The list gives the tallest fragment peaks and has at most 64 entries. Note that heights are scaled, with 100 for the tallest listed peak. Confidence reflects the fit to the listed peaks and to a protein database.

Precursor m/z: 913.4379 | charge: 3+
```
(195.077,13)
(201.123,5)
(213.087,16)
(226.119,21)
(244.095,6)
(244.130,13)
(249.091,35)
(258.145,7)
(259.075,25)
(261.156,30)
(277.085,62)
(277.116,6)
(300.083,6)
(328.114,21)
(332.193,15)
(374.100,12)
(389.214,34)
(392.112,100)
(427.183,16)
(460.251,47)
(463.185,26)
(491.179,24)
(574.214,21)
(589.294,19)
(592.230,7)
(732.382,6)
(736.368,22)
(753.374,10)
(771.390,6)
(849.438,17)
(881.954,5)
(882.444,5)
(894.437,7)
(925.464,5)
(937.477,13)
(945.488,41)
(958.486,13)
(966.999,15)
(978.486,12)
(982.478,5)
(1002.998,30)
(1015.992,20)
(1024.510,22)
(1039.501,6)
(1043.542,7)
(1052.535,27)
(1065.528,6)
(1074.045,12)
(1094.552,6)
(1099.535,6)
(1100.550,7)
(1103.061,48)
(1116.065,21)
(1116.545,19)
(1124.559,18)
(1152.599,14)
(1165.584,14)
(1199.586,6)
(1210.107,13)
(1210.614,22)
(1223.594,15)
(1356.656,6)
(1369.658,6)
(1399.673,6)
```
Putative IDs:
- M[Oxidation]EDVTVDGALADREAK[Carbamyl]ELFEAGANK, fairly confident
Modified residues: oxidation on M1 and carbamylation on K16
Elemental formula: C114H184N32O44S
Calculated mass: 2737.2865 Da
Precursor mass error: +2.0 ppm
Share of listed intensity explained: 66%
From protein: Annexin (DPMN_055249, A0A9D4HQH4)
Location: 162-186
Organism: Dreissena polymorpha
Labelled peaks:
ion	m/z
internal-VT	201.123
b2-CH4SO	213.087
internal-DGA	244.095
y2-NH3	244.130
a2	249.091
b2-H2O	259.075
y2	261.156
b2	277.085
internal-FE	277.116
b3-CH4SO	328.114
y3	332.193
b3-H2O	374.100
y4	389.214
b3	392.112
b4-CH4SO	427.183
y5	460.251
a4	463.185
b4	491.179
b5-H2O	574.214
y6	589.294
b5	592.230
y7	736.368
y8	849.438
y16-NH3^2	894.437
y18-NH3^2	958.486
y18^2	966.999
y9	978.486
y19-NH3^2	1015.992
y19^2	1024.510
y20-NH3^2	1065.528
y20^2	1074.045
y21-NH3^2	1116.065
y21^2	1124.559
y22-NH3^2	1165.584
p^2	1369.658

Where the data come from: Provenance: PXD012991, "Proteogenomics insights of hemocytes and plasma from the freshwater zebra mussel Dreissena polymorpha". The sample was sourced from Dreissena polymorpha. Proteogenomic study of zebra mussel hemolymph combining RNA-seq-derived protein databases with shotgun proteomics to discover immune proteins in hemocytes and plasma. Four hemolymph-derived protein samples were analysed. Digestion was done with trypsin. Source instrument: Q Exactive.